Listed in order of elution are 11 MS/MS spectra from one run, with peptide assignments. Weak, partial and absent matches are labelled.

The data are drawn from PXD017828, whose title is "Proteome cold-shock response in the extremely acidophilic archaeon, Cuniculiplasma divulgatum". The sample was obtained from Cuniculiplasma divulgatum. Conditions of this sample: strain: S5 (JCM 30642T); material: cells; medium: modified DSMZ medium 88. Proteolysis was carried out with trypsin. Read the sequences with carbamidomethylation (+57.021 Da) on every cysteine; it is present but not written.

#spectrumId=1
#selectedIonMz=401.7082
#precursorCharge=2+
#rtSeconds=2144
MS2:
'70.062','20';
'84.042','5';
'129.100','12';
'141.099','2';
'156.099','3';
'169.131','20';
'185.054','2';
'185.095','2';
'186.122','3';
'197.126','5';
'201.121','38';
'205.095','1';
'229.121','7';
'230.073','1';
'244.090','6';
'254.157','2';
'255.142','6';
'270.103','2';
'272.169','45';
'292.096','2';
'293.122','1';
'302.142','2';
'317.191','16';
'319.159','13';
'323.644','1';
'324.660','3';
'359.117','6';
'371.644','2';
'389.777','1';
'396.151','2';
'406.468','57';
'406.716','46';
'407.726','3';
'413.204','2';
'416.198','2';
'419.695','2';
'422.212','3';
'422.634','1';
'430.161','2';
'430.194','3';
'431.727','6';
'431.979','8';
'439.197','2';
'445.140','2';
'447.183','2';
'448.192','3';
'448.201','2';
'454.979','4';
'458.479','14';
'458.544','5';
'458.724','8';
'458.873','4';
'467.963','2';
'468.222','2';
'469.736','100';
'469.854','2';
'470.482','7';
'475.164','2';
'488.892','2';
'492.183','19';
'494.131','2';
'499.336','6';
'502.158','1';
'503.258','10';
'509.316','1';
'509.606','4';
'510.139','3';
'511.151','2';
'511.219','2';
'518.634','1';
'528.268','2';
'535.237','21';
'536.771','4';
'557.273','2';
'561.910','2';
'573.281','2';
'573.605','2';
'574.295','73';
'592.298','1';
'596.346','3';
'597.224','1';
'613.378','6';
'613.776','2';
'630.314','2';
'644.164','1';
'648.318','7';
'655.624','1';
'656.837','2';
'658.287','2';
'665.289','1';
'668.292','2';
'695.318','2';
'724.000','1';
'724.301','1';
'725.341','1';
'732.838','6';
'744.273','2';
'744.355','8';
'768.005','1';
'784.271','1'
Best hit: DIADNVR (likely)
Observed mass: 801.402 Da
Annotation: 574.295 y5, 201.121 a2, 503.258 y4, 229.121 b2, 511.219 b5-18, 557.273 y5-17

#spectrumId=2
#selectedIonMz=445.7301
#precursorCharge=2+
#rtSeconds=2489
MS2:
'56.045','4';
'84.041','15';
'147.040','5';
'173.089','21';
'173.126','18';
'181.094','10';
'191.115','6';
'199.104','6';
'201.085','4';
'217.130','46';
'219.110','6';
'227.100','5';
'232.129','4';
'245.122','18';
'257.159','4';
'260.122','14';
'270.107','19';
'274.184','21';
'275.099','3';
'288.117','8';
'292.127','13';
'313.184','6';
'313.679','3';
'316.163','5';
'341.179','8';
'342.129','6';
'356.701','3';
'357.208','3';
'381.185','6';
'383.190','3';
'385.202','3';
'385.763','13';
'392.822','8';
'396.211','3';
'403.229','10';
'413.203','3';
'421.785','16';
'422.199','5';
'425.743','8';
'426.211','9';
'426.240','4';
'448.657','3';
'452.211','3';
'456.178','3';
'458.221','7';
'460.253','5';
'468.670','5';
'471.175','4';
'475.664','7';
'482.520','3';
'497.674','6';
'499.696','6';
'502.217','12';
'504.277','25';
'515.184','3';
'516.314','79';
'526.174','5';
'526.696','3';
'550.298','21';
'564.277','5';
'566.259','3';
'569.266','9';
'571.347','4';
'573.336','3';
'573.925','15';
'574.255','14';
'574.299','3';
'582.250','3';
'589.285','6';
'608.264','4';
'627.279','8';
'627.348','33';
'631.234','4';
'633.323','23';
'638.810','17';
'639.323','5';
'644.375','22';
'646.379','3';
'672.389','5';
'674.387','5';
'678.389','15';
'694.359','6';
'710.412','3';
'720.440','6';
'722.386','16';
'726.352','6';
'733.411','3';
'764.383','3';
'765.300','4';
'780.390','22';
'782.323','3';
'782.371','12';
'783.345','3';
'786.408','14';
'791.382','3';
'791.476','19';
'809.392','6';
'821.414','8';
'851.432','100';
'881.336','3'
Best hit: DTTIDIGR (probable)
Molecular formula: C36H63N11O15
Mass error: -5.5 ppm
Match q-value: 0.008
Observed mass: 889.446 Da
Annotation: 674.387 y6, 460.253 y4, 413.203 b4-18, 573.336 y5

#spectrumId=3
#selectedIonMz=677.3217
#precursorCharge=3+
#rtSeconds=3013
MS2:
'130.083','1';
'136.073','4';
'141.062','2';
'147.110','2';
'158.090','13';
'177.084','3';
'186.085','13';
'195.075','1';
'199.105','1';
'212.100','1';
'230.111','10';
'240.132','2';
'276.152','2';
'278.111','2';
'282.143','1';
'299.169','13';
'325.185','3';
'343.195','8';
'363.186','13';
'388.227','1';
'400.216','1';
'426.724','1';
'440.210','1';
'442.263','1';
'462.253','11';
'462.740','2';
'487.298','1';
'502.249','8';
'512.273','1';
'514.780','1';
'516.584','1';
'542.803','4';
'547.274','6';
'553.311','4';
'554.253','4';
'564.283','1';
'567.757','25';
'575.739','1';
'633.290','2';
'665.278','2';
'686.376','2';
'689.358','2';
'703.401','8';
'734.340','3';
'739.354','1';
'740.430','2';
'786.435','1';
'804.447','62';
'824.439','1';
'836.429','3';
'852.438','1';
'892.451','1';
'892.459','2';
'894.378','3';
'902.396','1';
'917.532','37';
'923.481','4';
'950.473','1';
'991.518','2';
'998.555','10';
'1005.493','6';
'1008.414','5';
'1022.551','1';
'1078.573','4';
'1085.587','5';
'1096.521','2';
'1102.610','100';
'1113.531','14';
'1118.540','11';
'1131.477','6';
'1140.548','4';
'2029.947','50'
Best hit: TQIMHQLAVNCTMPEEK (probable)
Molecular formula: C84H140N24O28S3
Mass error: +0.1 ppm
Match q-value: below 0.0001
Observed mass: 2028.943 Da
Annotation: 2029.947 precursor, 230.111 b2, 502.249 y4, 343.195 b3, 1008.414 y8, 923.481 b8, 554.253 y9^2, 894.378 y7, 734.340 y6, 325.185 b3-18, 276.152 y2, 633.290 y5, 147.110 y1, 824.439 a7, 739.354 b6, 852.438 b7, 1022.551 b9, 212.100 b2-18, 426.724 b7^2

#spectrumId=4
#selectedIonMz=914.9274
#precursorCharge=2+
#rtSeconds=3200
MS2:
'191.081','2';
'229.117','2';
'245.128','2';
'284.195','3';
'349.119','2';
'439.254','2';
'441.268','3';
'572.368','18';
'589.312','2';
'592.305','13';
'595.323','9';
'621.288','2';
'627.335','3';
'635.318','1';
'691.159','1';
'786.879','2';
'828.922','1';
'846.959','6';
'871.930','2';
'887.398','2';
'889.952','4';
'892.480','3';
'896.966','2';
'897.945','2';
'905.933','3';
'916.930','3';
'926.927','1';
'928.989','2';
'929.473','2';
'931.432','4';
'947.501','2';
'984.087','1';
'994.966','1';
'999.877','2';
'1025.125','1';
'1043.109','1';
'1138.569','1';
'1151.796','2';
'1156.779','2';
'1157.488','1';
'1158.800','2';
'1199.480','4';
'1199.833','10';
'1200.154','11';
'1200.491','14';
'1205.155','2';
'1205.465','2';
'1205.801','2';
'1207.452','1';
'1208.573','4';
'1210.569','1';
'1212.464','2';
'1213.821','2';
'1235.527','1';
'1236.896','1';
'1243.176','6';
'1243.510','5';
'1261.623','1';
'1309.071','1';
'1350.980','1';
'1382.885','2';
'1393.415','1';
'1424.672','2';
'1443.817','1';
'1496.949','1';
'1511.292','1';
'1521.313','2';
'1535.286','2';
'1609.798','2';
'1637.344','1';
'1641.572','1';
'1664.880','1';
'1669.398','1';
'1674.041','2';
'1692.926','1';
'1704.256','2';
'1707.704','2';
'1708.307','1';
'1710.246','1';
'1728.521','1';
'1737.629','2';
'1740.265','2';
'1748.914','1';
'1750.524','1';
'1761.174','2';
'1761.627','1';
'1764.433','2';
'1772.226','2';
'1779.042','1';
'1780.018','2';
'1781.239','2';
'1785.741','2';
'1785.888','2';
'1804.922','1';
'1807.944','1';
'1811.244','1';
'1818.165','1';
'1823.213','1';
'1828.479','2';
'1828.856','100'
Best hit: LGYADTPVYICENGEK (possible)
Observed mass: 1827.840 Da
Annotation: 1208.573 y10, 905.933 precursor-18^2, 621.288 b6

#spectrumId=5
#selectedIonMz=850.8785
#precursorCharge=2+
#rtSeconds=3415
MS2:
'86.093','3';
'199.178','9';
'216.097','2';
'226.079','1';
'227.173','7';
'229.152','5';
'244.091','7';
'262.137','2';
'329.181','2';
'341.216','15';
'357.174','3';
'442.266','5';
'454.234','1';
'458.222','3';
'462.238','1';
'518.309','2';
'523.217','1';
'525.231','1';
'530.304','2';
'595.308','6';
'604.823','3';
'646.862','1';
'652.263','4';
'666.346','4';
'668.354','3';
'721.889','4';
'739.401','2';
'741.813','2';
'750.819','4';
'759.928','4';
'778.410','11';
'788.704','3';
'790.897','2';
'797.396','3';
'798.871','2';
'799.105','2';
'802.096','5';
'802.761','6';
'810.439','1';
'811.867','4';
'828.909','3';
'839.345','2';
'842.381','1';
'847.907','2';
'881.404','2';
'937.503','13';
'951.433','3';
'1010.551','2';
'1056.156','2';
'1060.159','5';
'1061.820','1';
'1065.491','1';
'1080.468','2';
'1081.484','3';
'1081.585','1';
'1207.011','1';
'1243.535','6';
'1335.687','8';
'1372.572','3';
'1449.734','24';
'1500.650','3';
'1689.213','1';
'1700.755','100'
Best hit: SIQEYEWIECESK (probable)
Molecular formula: C74H109N17O27S
Mass error: +1.5 ppm
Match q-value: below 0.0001
Observed mass: 1699.742 Da
Annotation: 1700.755 precursor, 1243.535 y9, 750.819 y11^2, 652.263 y5, 951.433 y7, 458.222 b4, 1500.650 y11, 1372.572 y10, 1080.468 y8, 741.813 y11-18^2, 329.181 b3, 523.217 y4

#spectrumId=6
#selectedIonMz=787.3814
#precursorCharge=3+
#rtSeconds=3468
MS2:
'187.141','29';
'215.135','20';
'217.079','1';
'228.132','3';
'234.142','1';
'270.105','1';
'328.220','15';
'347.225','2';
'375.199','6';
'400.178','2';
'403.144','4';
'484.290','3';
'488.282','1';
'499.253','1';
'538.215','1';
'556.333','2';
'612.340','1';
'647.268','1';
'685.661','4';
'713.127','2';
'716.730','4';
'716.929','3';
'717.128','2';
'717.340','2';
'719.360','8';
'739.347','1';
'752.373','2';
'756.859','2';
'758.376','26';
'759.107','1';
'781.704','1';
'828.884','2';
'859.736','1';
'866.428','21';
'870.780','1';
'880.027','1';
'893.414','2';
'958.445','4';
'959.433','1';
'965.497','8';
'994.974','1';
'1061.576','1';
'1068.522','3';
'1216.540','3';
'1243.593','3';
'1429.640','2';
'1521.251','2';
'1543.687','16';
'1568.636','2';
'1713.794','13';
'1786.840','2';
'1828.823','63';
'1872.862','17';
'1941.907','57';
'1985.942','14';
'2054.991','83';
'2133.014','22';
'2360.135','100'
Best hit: NLFISTETDETYKEPMNSIK (probable)
Molecular formula: C103H162N24O37S
Mass error: -1.3 ppm
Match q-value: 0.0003
Observed mass: 2359.122 Da
Annotation: 2360.135 precursor, 2133.014 y18, 1872.862 y16, 1985.942 y17, 375.199 b3, 228.132 b2, 347.225 y3, 893.414 y15^2, 781.704 precursor-17^3, 488.282 b4

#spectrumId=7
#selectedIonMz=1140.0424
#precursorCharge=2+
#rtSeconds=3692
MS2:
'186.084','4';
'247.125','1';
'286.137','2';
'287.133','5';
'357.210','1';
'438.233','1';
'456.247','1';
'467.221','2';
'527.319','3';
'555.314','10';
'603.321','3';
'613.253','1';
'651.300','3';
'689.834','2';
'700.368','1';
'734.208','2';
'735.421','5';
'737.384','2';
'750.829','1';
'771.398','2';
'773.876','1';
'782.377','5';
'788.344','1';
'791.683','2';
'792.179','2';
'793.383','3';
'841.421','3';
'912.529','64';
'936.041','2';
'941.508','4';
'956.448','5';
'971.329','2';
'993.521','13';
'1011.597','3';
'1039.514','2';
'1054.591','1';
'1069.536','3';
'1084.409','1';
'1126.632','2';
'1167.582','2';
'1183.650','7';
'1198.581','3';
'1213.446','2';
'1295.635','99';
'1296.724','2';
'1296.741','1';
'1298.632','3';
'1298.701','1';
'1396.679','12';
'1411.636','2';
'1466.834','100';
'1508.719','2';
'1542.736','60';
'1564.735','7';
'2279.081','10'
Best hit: EVLNMCSNNYLGLANNPEVK (probable)
Molecular formula: C96H155N27O33S2
Mass error: -0.9 ppm
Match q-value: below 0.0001
Observed mass: 2278.070 Da
Annotation: 2279.081 precursor, 941.508 y9, 771.398 y7, 456.247 b4, 700.368 y6, 357.210 y3-18, 438.233 b4-18, 1054.591 y10

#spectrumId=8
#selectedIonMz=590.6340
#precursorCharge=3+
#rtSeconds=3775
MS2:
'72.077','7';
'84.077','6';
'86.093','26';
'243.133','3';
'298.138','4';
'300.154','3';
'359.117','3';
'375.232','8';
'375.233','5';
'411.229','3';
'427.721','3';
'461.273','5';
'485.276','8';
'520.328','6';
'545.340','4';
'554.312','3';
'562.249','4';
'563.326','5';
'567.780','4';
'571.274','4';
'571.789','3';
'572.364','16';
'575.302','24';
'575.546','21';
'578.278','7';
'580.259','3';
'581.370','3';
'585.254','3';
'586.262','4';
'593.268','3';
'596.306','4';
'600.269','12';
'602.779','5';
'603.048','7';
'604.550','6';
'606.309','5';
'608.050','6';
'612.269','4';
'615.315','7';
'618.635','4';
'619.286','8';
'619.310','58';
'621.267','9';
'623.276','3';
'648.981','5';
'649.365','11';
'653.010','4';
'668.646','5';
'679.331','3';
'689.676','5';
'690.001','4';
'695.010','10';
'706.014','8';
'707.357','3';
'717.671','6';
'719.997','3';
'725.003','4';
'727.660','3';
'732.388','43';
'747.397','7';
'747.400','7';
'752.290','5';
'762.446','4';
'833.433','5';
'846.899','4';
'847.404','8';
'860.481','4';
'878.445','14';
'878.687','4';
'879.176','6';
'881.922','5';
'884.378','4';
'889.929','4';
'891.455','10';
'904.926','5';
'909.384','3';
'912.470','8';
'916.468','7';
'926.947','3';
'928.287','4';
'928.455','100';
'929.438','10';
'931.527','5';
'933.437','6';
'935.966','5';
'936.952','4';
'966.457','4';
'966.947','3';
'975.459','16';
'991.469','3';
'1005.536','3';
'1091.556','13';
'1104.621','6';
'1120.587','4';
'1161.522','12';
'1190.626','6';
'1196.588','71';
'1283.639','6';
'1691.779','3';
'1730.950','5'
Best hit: VSYETVCALSDAVSIR (probable)
Molecular formula: C75H124N20O27S
Mass error: +7.7 ppm
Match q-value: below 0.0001
Observed mass: 1768.880 Da
Annotation: 1091.556 y10, 747.400 y7, 1190.626 y11, 931.527 y9, 375.233 y3, 545.340 y5, 562.249 b5-18, 860.481 y8, 580.259 b5, 679.331 b6

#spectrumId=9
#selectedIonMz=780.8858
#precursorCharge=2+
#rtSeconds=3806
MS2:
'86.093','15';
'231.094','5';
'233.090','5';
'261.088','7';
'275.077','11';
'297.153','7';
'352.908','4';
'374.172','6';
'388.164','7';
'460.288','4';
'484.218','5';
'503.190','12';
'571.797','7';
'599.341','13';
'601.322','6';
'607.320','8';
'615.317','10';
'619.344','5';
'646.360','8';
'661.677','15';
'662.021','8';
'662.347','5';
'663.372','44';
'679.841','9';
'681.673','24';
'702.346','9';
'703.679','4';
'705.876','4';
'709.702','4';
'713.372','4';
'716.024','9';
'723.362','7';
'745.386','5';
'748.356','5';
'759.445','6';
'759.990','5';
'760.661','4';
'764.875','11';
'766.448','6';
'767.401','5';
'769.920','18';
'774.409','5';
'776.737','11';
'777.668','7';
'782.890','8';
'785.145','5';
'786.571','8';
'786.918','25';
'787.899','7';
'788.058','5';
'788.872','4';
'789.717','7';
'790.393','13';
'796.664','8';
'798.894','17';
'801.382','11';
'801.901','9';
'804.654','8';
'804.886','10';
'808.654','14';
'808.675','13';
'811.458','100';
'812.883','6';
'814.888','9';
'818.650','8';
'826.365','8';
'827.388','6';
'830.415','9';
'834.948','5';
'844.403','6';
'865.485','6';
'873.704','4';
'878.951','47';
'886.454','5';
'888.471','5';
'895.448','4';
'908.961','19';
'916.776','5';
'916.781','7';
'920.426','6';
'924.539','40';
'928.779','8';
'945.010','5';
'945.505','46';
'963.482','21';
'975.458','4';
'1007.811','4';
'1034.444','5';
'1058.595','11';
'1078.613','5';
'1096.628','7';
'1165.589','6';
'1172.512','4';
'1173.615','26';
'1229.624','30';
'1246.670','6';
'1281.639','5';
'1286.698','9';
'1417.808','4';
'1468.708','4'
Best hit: NCLDIGEIADATIR (probable)
Molecular formula: C64H109N19O24S
Mass error: -2.8 ppm
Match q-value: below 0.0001
Observed mass: 1559.757 Da
Annotation: 945.505 y9, 1173.615 y11, 503.190 b4, 1058.595 y10, 275.077 b2, 1286.698 y12, 646.360 y6, 388.164 b3, 759.445 y7, 888.471 y8, 460.288 y4, 1172.512 b11

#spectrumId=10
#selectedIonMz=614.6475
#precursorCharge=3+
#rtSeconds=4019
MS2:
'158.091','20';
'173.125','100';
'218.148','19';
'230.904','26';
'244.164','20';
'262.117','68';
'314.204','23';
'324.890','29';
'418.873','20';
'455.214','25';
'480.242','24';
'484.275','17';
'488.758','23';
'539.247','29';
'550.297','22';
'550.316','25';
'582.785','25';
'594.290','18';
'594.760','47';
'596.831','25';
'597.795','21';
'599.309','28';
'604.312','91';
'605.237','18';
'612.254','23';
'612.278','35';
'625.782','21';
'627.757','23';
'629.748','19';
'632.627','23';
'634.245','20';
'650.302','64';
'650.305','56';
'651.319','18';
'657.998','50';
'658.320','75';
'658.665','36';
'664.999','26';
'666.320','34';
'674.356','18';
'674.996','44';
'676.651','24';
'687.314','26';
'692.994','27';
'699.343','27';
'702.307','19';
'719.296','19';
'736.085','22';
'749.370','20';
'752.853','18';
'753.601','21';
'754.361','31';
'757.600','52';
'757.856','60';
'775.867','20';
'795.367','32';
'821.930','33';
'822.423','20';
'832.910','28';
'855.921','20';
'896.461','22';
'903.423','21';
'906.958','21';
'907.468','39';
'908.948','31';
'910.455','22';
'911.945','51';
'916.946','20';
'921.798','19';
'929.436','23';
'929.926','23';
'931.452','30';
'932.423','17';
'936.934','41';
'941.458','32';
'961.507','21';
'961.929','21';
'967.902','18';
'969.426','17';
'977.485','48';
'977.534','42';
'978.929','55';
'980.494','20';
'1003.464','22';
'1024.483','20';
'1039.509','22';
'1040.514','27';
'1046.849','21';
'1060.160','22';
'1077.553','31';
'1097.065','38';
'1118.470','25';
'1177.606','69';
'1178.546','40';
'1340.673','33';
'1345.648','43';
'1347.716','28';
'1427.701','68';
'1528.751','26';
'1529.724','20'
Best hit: SILTSYTVDLVDSETAK (confident)
Molecular formula: C80H132N18O31
Mass error: -5.4 ppm
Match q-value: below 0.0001
Observed mass: 1840.921 Da
Annotation: 173.125 a2, 1177.606 y11, 1427.701 y13, 650.302 y6, 977.485 y9, 1340.673 y12, 1528.751 y14, 480.242 y9-18^2, 314.204 b3, 980.494 b9, 749.370 y7, 218.148 y2, 484.275 b5-18

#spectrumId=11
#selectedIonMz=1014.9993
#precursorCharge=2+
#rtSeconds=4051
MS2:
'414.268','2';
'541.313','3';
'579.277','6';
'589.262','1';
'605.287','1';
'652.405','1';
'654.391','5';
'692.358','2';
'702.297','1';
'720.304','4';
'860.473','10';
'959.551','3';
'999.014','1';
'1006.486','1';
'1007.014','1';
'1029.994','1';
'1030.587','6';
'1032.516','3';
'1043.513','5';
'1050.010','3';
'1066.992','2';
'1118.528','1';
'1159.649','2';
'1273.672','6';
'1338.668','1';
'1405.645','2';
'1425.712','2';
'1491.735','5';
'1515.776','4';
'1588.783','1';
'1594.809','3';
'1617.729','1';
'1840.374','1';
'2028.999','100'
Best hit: AYEAGINFIDTADAYPLGK (possible)
Observed mass: 2027.984 Da
Annotation: 2028.999 precursor, 1032.516 y10-18, 1594.809 y15, 414.268 y4, 605.287 b6, 1006.486 precursor-17^2, 702.297 b7-17